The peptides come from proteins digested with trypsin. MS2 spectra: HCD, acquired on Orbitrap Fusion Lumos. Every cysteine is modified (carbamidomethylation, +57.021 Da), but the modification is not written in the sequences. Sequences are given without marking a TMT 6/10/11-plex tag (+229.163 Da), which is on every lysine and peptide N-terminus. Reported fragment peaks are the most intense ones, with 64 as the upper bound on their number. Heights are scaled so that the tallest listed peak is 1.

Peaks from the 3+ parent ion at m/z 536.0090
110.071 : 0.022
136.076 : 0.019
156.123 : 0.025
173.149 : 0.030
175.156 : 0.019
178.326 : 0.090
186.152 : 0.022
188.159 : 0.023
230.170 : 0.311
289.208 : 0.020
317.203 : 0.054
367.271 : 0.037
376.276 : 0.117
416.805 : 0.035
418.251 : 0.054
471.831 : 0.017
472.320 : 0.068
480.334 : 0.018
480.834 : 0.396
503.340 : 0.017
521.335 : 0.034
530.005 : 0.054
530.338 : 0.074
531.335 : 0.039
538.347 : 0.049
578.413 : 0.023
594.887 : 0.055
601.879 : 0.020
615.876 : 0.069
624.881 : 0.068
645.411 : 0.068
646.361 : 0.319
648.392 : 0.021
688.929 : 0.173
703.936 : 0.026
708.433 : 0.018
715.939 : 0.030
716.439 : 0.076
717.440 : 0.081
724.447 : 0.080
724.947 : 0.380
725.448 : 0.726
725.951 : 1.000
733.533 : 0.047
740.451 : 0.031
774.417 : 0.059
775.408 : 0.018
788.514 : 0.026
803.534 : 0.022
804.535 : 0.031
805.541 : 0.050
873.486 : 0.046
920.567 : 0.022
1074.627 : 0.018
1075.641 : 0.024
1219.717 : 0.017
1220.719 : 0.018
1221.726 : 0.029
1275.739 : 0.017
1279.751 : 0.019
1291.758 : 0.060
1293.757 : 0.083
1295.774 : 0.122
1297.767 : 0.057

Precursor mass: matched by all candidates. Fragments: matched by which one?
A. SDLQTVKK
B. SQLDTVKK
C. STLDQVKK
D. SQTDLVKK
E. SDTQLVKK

Answer: C (STLDQVKK). b and y ions matched to peaks: 9 for A, 9 for B, 15 for C, 9 for D and 9 for E.

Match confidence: confident, 99%
Peak identities: 376.276 (y1 +K), 733.533 (y2 +K), 367.271 (y2^2), 416.805 (y3^2 +V), 480.834 (y4^2 +Q), 538.347 (y5^2 +D), 594.887 (y6^2 +L), 645.411 (y7^2 +T), 317.203 (b1 +S), 418.251 (b2 +T), 531.335 (b3 +L), 646.361 (b4 +D), 774.417 (b5 +Q), 873.486 (b6 +V), 615.876 (b7^2 +K), 472.320 (y4-NH3^2), 289.208 (a1), 503.340 (a3), 530.005 (precursor-H2O^3), 530.338 (precursor-NH3^3), 230.170 (cleaved tag)